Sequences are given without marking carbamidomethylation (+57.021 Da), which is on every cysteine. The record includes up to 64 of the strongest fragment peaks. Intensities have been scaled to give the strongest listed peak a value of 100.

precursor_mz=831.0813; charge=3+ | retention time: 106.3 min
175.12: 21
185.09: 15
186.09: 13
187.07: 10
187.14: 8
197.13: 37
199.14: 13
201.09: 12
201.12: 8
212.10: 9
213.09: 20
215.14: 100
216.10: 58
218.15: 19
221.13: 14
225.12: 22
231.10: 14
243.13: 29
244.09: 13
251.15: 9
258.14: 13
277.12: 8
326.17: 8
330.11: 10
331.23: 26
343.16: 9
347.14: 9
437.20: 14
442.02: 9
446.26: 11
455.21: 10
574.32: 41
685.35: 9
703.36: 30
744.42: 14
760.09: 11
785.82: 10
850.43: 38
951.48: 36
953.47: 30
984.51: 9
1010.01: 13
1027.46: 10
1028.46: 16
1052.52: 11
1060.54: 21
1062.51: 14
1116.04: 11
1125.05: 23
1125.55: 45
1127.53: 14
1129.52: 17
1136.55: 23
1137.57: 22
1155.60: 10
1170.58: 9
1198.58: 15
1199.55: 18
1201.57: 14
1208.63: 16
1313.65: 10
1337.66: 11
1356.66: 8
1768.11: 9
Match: EIETLNDRLAAEGQTFEGADLAK (secure)
Monoisotopic mass: 2490.2238 Da | Error: -0.7 ppm | Bonds covered: 13 of 22 | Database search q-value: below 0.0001 | Neutral mass: 2490.222 Da | Order not fixed by the main ion series: E1-I2, N6-A10, A11-E12, G13-Q14, G18-A19, A22-K23
Fragment ions:
215.14,a2
1125.55,y21 2+ M+1
574.32,y6
850.43,y8
951.48,y9
953.47,y18 2+
703.36,y7
243.13,b2
331.23,y3
1136.55,y11
1125.05,y21 2+
225.12,b2-H2O
1060.54,y20 2+
213.09,internal ET-H2O
218.15,y2
1208.63,b11-H2O
231.10,internal ET
1062.51,y10-NH3
1010.01,y19 2+
186.09,internal GQ
244.09,internal GAD
201.09,internal AE
1337.66,b12-H2O
1116.04,y21-H2O 2+
446.26,y4
455.21,b4-H2O
1155.60,b10
187.07,internal EG
685.35,y7-H2O
343.16,internal LND
201.12,y2-NH3
277.12,internal FE

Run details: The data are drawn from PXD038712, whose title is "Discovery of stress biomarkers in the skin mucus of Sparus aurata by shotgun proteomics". Sample source (organism): Sparus aurata. The sample: material: skin mucus; treatment: hypoxia. The proteins were cleaved with trypsin. The spectra were recorded on Q Exactive.